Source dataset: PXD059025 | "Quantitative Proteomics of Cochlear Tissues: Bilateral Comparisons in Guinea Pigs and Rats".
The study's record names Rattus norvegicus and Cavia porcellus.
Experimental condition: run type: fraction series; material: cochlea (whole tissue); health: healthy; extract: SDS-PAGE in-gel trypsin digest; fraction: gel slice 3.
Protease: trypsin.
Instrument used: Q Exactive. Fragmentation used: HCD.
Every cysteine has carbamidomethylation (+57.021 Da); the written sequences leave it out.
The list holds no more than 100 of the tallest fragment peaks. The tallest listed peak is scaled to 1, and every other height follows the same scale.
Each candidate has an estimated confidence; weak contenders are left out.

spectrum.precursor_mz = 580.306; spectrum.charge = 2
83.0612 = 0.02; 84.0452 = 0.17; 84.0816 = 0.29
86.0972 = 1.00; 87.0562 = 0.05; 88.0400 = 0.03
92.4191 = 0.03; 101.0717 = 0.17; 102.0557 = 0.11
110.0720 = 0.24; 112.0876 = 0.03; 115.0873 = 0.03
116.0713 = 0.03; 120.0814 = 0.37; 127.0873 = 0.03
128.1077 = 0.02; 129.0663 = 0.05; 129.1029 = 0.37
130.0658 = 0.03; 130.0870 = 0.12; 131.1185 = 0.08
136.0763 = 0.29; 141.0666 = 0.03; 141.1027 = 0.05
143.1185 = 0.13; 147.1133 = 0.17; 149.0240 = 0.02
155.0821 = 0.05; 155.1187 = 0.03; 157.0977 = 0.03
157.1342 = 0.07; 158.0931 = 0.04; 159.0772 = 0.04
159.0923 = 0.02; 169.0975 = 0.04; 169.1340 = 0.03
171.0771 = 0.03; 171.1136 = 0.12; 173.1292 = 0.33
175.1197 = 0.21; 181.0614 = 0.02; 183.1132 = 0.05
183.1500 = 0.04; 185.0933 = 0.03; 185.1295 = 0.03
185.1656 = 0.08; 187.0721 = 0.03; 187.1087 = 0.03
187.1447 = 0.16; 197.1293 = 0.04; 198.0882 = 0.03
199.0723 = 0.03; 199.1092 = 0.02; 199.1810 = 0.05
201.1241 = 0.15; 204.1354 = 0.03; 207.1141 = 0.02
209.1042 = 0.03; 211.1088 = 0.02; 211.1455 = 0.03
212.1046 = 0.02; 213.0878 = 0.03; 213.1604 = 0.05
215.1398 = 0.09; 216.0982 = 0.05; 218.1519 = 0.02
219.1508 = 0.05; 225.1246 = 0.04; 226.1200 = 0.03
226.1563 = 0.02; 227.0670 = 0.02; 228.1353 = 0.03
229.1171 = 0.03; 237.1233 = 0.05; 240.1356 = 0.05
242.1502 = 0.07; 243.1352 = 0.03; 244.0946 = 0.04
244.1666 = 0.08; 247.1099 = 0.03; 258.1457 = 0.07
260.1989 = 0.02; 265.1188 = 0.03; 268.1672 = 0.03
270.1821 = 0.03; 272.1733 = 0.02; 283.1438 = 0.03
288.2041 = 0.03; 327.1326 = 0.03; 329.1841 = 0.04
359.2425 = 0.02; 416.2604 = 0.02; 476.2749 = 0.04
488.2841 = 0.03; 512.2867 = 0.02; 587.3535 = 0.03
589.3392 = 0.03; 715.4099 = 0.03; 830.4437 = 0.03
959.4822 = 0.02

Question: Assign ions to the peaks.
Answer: 175.1197 [y1 +R], 288.2041 [y2 +L], 359.2425 [y3 +A], 488.2841 [y4 +E], 587.3535 [y5 +V], 715.4099 [y6 +Q], 830.4437 [y7 +D], 959.4822 [y8 +E], 201.1241 [b2 +SL], 158.0931 [y1-17], 183.1132 [b2-18], 173.1292 [a2], 84.0452 [immonium E-18], 86.0972 [immonium L/I], 88.0400 [immonium D], 101.0717 [immonium Q], 102.0557 [immonium E], 112.0876 [immonium R-17]

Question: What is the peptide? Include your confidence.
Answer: SLEDQVEALR (prob. 0.99)

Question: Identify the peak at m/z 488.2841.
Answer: The annotation at m/z 488.2841 is y4, which stands for the last 4 residues (EALR), charge 1+.

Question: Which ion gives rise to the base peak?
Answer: m/z 86.0972 is labelled immonium L/I, which refers to the immonium ion of leucine or isoleucine.

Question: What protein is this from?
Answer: Glucosidase 2 subunit beta (PRKCSH, H0VXY7, Cavia porcellus), residues 167 to 176.

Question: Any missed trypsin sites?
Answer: There are none.